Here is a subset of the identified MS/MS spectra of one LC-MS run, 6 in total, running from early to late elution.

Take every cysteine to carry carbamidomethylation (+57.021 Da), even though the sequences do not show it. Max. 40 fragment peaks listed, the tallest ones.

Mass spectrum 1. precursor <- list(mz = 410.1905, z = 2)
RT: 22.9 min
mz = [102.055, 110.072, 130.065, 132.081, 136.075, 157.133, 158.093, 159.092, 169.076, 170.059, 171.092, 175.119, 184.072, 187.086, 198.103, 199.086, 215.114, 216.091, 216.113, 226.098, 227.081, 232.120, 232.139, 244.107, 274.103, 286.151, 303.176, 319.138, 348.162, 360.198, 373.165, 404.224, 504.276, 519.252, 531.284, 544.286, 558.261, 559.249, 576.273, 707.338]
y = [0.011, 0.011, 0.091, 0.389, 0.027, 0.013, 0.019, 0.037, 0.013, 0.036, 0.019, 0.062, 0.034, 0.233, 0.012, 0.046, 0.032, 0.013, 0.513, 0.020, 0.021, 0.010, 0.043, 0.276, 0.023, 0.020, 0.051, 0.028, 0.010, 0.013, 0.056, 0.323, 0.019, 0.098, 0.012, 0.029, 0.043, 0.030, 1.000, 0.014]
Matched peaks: 158.093 y1-17; 159.092 imm W; 175.119 y1; 215.114 y2-17; 216.113 a2; 226.098 b2-18; 232.139 y2; 244.107 b2; 274.103 GDT internal; 286.151 y3-17; 303.176 y3; 373.165 y7-17(2+); 404.224 y4; 519.252 y5; 558.261 y6-18; 559.249 y6-17; 576.273 y6
Putative peptide: GWGDTAGR
Reliability: 0.99
From protein: Sucrose synthase (MARPO_0122s0057, A0A2R6W9W3); Protein's organism: Marchantia polymorpha

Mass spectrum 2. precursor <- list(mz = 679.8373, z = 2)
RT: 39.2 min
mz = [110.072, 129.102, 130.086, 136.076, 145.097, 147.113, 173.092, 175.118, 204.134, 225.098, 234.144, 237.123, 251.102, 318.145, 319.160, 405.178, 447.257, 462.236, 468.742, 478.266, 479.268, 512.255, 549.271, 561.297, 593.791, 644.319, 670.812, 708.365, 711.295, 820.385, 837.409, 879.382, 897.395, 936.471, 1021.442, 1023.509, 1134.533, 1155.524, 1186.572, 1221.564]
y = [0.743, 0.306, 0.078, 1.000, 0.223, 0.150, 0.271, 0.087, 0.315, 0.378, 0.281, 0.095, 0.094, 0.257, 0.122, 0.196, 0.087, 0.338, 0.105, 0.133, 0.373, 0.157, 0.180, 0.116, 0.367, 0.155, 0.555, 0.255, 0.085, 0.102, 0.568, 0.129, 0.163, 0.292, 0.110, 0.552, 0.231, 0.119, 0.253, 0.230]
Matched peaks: 129.102 y1-18; 130.086 y1-17; 136.076 imm Y; 145.097 a2; 147.113 y1; 173.092 b2; 204.134 y2; 251.102 YS internal; 318.145 b3-18; 319.160 y3; 405.178 b4-18; 447.257 y4; 468.742 y8(2+); 512.255 y9(2+); 561.297 y5; 593.791 y10(2+); 644.319 y11(2+); 708.365 y6; 820.385 y7-17; 837.409 y7; 936.471 y8; 1023.509 y9; 1155.524 b10; 1186.572 y10
Putative peptide: ATYSVEFNKDGK
Reliability: 0.90
From protein: FAD-binding PCMH-type domain-containing protein (MARPO_0013s0153, A0A2R6XIP6); Protein's organism: Marchantia polymorpha
Likely co-fragmented peptide: HSLDEEVSPMSK (2+), giving 225.098 b2; 234.144 y2; 462.236 y4; 549.271 y5; 711.295 b6; 897.395 b8; 1021.442 y9; 1134.533 y10; 1221.564 y11

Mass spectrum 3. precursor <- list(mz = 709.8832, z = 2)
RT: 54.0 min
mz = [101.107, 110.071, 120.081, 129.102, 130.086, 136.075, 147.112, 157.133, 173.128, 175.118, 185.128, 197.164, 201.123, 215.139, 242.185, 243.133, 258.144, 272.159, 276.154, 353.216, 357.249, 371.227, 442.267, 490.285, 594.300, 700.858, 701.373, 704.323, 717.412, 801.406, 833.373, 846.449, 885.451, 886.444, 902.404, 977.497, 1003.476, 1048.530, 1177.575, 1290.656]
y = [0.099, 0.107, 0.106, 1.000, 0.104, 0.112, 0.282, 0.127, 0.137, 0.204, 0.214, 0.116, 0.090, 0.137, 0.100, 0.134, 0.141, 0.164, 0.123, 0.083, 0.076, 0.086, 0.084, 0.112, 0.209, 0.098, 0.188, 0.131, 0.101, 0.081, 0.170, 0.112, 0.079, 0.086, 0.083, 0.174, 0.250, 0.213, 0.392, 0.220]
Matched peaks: 101.107 a1; 129.102 y1-18; 130.086 y1-17; 147.112 y1; 215.139 TL internal; 242.185 b2; 243.133 LE internal; 258.144 y2-18; 276.154 y2; 353.216 b3-18; 371.227 b3; 442.267 b4; 490.285 y4; 701.373 precursor-17(2+); 717.412 y6; 846.449 y7; 977.497 y8; 1048.530 y9; 1177.575 y10; 1290.656 y11
Putative peptide: KLEAMEVQTLEK
Reliability: 0.99

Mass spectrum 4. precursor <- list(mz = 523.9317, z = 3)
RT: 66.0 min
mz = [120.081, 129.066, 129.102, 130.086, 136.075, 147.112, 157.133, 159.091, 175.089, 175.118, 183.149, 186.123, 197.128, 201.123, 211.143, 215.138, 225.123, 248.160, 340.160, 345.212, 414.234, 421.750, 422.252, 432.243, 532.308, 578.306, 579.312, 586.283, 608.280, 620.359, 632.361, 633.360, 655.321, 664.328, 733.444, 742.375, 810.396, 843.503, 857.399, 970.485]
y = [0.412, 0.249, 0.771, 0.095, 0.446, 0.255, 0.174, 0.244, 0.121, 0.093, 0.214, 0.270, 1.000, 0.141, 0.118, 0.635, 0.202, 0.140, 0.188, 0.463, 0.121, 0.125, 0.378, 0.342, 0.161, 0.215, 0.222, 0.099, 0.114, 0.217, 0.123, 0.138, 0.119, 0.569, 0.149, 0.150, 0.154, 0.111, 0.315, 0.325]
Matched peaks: 120.081 imm F; 129.102 y1-18; 130.086 y1-17; 136.075 imm Y; 147.112 y1; 186.123 GK internal; 215.138 a2; 225.123 b2-18; 248.160 y2; 345.212 y3; 414.234 y4-18; 432.243 y4; 578.306 y10(2+); 579.312 y5; 655.321 y12-18(2+); 664.328 y12(2+); 742.375 y6; 810.396 b8-18; 857.399 y7; 970.485 y8
Putative peptide: EIGDGKIDYFSPTK
Reliability: 0.99
From protein: Small ribosomal subunit protein bS1m (RPS1, P26863); Protein's organism: Marchantia polymorpha

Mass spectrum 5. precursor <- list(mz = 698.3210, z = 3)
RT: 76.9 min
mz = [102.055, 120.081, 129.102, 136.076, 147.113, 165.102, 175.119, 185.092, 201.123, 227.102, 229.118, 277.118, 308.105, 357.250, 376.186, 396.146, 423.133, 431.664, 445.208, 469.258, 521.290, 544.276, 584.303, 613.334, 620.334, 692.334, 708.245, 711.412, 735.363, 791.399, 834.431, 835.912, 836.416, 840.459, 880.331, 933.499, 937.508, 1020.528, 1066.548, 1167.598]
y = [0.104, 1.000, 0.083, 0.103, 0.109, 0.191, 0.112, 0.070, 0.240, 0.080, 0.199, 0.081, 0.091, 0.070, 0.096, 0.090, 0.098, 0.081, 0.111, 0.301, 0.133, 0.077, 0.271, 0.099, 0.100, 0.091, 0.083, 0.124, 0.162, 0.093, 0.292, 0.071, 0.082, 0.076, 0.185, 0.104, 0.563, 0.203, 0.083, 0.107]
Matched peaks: 102.055 imm E; 120.081 imm F; 129.102 y1-18; 147.113 y1; 227.102 EP internal; 277.118 FE internal; 308.105 b2; 423.133 b3; 445.208 AFEP internal; 469.258 y9(2+); 708.245 b6; 711.412 y7; 835.912 y16(2+); 836.416 y16(2+) iso1; 840.459 y8; 880.331 b8; 937.508 y9; 1066.548 y10
Putative peptide: FCDPGMTAFEPEASGHLVK
Reliability: 0.99
From protein: UMP-CMP kinase (AXG93_2265s1060, A0A176WCD6); Protein's organism: Marchantia polymorpha
Likely co-fragmented peptide: DIFSVVDSETKR (2+), giving 175.119 y1; 229.118 b2; 376.186 b3; 620.334 y5; 735.363 y6; 834.431 y7; 933.499 y8; 1020.528 y9; 1167.598 y10

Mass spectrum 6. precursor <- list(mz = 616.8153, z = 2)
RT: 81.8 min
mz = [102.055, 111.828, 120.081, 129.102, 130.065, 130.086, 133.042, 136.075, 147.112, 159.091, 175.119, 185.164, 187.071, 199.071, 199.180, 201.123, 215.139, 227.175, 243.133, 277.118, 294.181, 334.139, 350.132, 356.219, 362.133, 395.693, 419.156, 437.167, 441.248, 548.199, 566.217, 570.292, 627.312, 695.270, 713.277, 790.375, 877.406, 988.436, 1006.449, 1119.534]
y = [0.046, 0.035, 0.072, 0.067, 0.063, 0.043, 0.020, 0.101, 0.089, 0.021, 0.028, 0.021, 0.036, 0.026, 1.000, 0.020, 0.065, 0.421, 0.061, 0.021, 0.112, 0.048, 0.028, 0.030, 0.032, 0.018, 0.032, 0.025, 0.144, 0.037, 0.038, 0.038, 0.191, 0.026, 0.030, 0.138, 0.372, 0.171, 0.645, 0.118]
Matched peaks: 102.055 imm E; 120.081 imm F; 129.102 y1-18; 130.086 y1-17; 136.075 imm Y; 147.112 y1; 187.071 GE internal; 199.180 a2; 215.139 LE-28 internal; 227.175 b2; 243.133 LE internal; 277.118 EF internal; 294.181 y2; 334.139 GEF internal; 350.132 YGE internal; 356.219 b3; 395.693 y6(2+); 437.167 ESYG internal; 441.248 y3; 570.292 y4; 627.312 y5; 790.375 y6; 877.406 y7; 988.436 y8-18; 1006.449 y8; 1119.534 y9
Putative peptide: LLESYGEFFK
Reliability: 0.99

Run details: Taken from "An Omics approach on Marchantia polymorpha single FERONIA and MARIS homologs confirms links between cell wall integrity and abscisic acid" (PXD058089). Source organism: Marchantia polymorpha. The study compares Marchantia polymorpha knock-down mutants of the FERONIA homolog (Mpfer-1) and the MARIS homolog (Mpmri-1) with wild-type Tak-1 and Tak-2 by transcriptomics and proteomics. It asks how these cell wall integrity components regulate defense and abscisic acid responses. Digestion was done with trypsin. The measurements used Q Exactive Plus as the mass spectrometer and HCD for fragmentation.